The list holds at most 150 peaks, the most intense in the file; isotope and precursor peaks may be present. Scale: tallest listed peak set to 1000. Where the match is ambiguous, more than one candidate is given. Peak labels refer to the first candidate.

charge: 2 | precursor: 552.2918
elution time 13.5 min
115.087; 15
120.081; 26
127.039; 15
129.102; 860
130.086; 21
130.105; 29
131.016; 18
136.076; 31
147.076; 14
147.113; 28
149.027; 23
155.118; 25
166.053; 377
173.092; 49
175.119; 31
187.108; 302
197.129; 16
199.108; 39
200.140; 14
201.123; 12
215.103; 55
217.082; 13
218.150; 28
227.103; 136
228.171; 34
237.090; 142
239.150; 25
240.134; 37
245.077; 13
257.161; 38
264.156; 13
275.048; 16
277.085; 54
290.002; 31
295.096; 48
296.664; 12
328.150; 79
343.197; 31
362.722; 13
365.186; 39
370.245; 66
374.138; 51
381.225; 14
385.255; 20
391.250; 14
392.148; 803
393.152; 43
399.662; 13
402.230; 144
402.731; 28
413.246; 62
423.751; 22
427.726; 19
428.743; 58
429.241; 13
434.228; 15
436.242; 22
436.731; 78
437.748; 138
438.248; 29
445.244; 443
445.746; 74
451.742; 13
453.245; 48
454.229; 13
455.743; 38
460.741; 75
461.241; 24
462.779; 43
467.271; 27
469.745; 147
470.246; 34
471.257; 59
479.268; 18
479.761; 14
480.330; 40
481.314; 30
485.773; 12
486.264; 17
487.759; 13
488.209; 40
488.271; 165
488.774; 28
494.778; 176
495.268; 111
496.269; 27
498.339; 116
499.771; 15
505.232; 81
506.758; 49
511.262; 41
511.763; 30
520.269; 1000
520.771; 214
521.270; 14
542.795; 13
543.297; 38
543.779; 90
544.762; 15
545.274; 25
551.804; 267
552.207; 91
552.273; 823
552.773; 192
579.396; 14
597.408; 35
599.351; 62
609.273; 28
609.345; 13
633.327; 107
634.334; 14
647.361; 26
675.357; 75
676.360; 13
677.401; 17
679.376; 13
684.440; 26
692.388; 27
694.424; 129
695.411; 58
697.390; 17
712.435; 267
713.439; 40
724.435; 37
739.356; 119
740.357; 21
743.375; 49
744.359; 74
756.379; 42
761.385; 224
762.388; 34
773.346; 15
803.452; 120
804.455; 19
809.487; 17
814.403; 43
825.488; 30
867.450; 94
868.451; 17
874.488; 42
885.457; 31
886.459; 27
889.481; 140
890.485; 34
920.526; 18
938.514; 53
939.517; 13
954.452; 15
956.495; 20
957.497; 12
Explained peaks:
y1 166.053
y2 295.096
y3 392.148
y4 505.232
y5 633.327
y6 761.385
y7 889.481
y7++ 445.244
y8++ 494.778
b2 215.103
b3 343.197
b4 471.257
b5 599.351
b6 712.435
b7 809.487
y2-H2O 277.085
y3-CH4SO 328.150
y3-H2O 374.138
y6-CH4SO 697.390
y6-H2O 743.375
y6-NH3 744.359
y7-CH4SO 825.488
y7-CH4SO++ 413.246
y7-H2O++ 436.242
y7-NH3++ 436.731
y8-CH4SO++ 462.779
y8-H2O++ 485.773
y8-NH3++ 486.264
b4-H2O 453.245
b4-NH3 454.229
b6-H2O 694.424
b6-NH3 695.411
b8-H2O 920.526
a2 187.108
a6 684.440
precursor-NH3++ 543.779
int(PE-CO) 199.108
int(PE) 227.103
int(VK) 228.171
int(KQ) 257.161
int(QKI) 370.245
int(KQK) 385.255
int(KQKI) 498.339
y3 isotope 393.152
y7++ isotope 445.746
y5 isotope 634.334
b6 isotope 713.439
y6 isotope 762.388
y7 isotope 890.485
Potential peptides:
1. DVKQKIPEM[Oxidation] (99%)
Elemental formula: C47H82N12O16S
Monoisotopic mass: 1102.5692 Da
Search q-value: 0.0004
Protein: Dynein axonemal heavy chain 2 (DNAH2, Q9P225)
Position in protein: 4160-4168
Observed mass: 1102.569 Da

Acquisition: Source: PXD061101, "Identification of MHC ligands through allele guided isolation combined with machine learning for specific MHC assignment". Organism of origin: Homo sapiens. Conditions of this sample: strain: LP-1; material: cell line MHC class I immunopeptides; extract: sequential acetonitrile elution (mix). The peptides were measured without protease digestion. Spectra were acquired by HCD fragmentation; the instrument was Q Exactive.